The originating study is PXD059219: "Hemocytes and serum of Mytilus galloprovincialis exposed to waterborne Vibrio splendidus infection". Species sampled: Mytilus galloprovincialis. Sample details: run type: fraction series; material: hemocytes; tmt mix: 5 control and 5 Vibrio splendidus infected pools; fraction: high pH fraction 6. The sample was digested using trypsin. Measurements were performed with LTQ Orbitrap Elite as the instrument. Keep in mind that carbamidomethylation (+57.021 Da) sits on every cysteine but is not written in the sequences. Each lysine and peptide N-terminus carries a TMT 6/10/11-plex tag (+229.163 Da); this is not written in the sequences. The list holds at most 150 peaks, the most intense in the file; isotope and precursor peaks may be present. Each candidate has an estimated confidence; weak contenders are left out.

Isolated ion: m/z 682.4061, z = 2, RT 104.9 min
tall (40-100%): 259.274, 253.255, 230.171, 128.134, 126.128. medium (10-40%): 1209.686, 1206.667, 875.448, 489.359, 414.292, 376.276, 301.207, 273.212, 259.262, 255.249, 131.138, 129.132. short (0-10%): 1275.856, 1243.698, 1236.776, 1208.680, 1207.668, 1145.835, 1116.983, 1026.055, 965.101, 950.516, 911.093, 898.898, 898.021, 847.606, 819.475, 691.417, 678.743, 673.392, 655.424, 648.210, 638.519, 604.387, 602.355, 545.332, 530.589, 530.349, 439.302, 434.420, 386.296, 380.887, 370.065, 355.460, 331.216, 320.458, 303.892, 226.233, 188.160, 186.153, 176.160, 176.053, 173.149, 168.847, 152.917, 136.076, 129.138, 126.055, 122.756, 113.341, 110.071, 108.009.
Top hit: ALMGASDLK
Est. probability: 99%
Other contenders: none in contention
Mods: only the fixed ones
Error: +2.2 ppm
Share of listed intensity explained: 52%
Precursor neutral mass: 1362.798 Da
Peaks accounted for: 376.28 (y1) | 489.36 (y2) | 604.39 (y3) | 691.42 (y4) | 819.48 (y6) | 950.52 (y7) | 301.21 (b1) | 414.29 (b2) | 545.33 (b3) | 602.36 (b4) | 673.39 (b5) | 875.45 (b7) | 273.21 (a1) | 386.30 (a2) | 230.17 (cleaved tag) | 126.13 (reporter ion) | 128.13 (reporter ion) | 129.13 (reporter ion) | 129.14 (reporter ion) | 131.14 (reporter ion)